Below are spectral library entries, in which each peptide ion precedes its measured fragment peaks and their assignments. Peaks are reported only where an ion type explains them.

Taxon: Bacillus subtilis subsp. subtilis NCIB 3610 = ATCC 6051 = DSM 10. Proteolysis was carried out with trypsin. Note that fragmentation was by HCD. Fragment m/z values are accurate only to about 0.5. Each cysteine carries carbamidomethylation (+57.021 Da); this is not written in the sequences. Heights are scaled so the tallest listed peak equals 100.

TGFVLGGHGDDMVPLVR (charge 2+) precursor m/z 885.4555
306.13/100% [b3]
484.29/80% [y4]
683.43/49% [y13++]
626.86/36% [y12++]
569.83/35% [y10++]
714.30/34% [y6]
405.17/31% [b4]
1195.58/30% [y11]
829.37/28% [y7]
876.65/25% [precursor-H2O++]
1138.56/25% [y10]
733.02/20% [y14++]
377.19/20% [a4]
769.23/18% [b8]
467.24/17% [y4-NH3]
741.35/15% [a8]
583.28/13% [y5]
944.42/12% [y8]
1196.62/11% [y11 M+1]
1139.56/10% [y10 M+1]
485.37/10% [y4 M+1]
387.22/9% [y3]
806.41/9% [y15++]
1187.42/9% [b12]
598.31/8% [y11++]
715.31/8% [y6 M+1]
1056.34/8% [b11]
830.50/7% [y7 M+1]
751.27/7% [b8-H2O]
490.19/6% [a5]
518.22/6% [b5]
835.03/6% [y16++]
257.14/6% [y2-NH3]
941.45/5% [b10]
274.17/5% [y2]
500.17/5% [b5-H2O]
Reliability: 0.99